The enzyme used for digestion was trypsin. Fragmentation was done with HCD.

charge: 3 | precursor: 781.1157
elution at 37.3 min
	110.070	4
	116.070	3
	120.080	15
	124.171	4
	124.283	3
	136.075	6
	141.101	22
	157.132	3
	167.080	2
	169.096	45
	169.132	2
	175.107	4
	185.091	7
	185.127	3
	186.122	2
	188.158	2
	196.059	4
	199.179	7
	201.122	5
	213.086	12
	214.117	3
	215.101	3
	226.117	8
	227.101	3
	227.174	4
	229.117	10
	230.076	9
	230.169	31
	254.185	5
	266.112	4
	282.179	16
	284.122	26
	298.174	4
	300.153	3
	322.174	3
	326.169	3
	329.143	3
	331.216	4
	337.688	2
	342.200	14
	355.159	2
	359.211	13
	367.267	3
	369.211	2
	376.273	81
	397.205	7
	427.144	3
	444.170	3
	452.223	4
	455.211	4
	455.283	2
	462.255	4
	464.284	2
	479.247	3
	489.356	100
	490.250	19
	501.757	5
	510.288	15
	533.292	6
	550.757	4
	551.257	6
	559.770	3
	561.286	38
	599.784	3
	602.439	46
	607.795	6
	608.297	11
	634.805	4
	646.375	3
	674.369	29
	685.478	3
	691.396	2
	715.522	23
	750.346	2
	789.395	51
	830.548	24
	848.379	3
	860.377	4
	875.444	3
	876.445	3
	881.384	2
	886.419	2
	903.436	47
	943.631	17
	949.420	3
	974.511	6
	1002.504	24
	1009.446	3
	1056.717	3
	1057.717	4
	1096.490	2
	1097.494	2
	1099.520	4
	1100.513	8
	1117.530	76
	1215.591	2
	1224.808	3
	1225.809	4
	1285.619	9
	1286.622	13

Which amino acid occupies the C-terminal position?
Residue: lysine (K).

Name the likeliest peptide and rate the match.
1. (+229.16)-EMALDNVDPAILDLIIK(+229.16) (prob. 0.99)

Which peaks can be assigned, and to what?
376.273 = y1, 489.356 = y2, 602.439 = y3, 715.522 = y4, 830.548 = y5, 943.631 = y6, 1056.717 = y7, 1224.808 = y9, 359.211 = b1, 490.250 = b2, 561.286 = b3, 674.369 = b4, 789.395 = b5, 903.436 = b6, 1002.504 = b7, 1117.530 = b8, 1285.619 = b10, 886.419 = b6-NH3, 1099.520 = b8-H2O, 1100.513 = b8-NH3, 331.216 = a1, 462.255 = a2, 533.292 = a3, 646.375 = a4, 875.444 = a6, 974.511 = a7, 141.101 = int PA-CO, 157.132 = int AL-CO, 169.096 = int PA, 185.091 = int DP-CO, 185.127 = int AL, 186.122 = int NV-CO, 199.179 = int IL-CO, 201.122 = int LD-CO, 213.086 = int DP, 214.117 = int NV, 215.101 = int VD, 227.174 = int IL, 229.117 = int LD, 230.076 = int DN, 282.179 = int PAI, 284.122 = int DPA, 300.153 = int ALD, 329.143 = int DNV, 342.200 = int ILD, 397.205 = int DPAI, 444.170 = int DNVD, 455.283 = int ILDL, 510.288 = int PAILD, 230.169 = cleaved tag, 1057.717 = y7 isotope, 1286.622 = b10 isotope